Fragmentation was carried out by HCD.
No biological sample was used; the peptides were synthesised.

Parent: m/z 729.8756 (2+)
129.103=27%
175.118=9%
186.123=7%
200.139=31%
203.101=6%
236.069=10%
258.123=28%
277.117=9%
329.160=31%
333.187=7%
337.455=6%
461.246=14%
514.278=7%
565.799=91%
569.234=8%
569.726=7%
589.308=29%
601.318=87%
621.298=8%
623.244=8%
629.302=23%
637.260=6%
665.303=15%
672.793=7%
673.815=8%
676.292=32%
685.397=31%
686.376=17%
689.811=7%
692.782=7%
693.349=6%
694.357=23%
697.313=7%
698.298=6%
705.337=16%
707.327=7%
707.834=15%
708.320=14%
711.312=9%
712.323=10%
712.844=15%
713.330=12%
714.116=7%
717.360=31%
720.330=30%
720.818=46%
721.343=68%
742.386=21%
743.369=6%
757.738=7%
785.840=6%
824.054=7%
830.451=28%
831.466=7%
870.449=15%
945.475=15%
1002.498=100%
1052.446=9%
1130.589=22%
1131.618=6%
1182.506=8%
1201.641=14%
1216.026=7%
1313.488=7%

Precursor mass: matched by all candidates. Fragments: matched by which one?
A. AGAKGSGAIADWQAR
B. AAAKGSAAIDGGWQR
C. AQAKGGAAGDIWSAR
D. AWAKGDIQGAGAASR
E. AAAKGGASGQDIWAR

AWAKGDIQGAGAASR, option D. Matched b and y ion counts: 2 for A, 2 for B, 3 for C, 19 for D and 2 for E.

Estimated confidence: confident
Annotation: 1002.498 (y11), 565.799 (y12++), 601.318 (y13++), 717.360 (y8), 329.160 (b3), 200.139 (internal AK), 589.308 (y7), 830.451 (y9), 258.123 (b2), 629.302 (b6), 694.357 (y14++), 1130.589 (y12), 742.386 (b7), 870.449 (b8), 945.475 (y10), 1201.641 (y13), 461.246 (y5), 175.118 (y1), 514.278 (b5), 333.187 (y3), 186.123 (internal KG)